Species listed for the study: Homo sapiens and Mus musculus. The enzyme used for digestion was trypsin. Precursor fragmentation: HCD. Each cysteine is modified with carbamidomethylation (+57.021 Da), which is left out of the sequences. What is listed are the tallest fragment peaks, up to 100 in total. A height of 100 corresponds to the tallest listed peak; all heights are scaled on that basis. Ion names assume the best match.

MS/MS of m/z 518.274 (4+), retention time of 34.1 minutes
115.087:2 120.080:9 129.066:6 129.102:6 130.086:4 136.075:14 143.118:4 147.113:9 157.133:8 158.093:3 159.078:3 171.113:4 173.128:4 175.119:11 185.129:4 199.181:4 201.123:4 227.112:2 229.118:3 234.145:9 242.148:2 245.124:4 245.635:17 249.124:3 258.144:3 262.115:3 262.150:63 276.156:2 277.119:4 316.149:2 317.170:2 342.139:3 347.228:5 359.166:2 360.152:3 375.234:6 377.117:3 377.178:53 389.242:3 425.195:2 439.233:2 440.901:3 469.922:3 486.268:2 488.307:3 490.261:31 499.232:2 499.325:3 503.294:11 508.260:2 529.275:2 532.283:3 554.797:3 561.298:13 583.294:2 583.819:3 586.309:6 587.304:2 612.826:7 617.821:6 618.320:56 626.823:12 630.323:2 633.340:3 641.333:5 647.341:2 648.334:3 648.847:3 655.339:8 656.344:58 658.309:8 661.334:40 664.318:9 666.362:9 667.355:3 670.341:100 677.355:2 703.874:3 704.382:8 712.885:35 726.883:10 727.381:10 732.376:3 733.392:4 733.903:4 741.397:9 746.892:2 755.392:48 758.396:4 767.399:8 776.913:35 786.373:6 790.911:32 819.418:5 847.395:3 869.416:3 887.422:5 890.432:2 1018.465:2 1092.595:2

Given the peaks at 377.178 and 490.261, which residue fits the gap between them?
Here the gap is 113.083, a match for leucine or isoleucine (L/I) with its residue mass of 113.084.

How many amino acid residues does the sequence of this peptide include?
A total of 18 residues.

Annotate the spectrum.
y1 = 175.12, y2 = 262.15, y3 = 377.18, y4 = 490.26, y4++ = 245.64, y5 = 561.30, y6 = 618.32, y15++ = 819.42, b8++ = 554.80, b10++ = 626.82, b11++ = 670.34, b12++ = 726.88, b13++ = 755.39, b14++ = 790.91, y1-NH3 = 158.09, y2-NH3 = 245.12, y3-H2O = 359.17, y3-NH3 = 360.15, b10-H2O++ = 617.82, b11-H2O++ = 661.33, internal-GA = 129.07, internal-IG-CO = 143.12, internal-AI-CO = 157.13, internal-IG = 171.11, internal-SI-CO = 173.13, internal-AI = 185.13, internal-SI = 201.12, internal-ID = 229.12, internal-IGA = 242.15, internal-SIG = 258.14, internal-IDS = 316.15, immonium Y = 136.08, b12++ M+1 = 727.38

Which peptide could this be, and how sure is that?
IYRNLYREGSSIGAIDSR
P(correct): 0.99

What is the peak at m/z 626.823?
m/z 626.823 is labelled b10++, which refers to the first 10 residues (IYRNLYREGS), charge 2+.

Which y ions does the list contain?
y1, y2, y3, y4, y5, y6 and y15.

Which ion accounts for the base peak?
The peak at m/z 670.341 is assigned to b11++, which represents the first 11 residues (IYRNLYREGSS), charge 2+.

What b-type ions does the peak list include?
b8, b10, b11, b12, b13 and b14.